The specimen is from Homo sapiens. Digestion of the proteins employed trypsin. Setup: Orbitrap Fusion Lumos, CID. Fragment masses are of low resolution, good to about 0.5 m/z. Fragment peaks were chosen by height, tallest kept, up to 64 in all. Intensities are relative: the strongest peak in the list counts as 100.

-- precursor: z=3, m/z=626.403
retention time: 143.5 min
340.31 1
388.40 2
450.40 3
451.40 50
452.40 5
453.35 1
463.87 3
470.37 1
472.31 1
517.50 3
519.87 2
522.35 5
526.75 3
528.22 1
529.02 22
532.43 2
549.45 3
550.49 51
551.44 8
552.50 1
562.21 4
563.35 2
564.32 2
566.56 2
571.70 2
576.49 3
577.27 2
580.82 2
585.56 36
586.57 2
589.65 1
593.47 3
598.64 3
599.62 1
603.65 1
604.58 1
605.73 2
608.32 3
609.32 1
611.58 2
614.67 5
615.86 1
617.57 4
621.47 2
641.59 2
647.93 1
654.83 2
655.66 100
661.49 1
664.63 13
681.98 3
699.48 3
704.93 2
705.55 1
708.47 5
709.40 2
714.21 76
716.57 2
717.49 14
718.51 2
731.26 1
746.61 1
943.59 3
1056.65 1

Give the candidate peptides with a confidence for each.
[TMTpro]-LVSIPELLSAVK[TMTpro] [confident]

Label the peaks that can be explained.
| m/z | ion |
|---|---|
| 451.40 | y1 |
| 452.40 | y1 13C |
| 517.50 | b2 |
| 529.02 | b7^2+ |
| 550.49 | y2 |
| 551.44 | y2 13C |
| 580.82 | y8^2+ |
| 585.56 | b8^2+ |
| 621.47 | y3 |
| 655.66 | b10-H2O^2+ |
| 664.63 | b10^2+ |
| 699.48 | b4-H2O |
| 704.93 | b11-H2O^2+ |
| 708.47 | y4 |
| 709.40 | y4 13C |
| 714.21 | b11^2+ |
| 717.49 | b4 |
| 718.51 | b4 13C |
| 943.59 | b6 |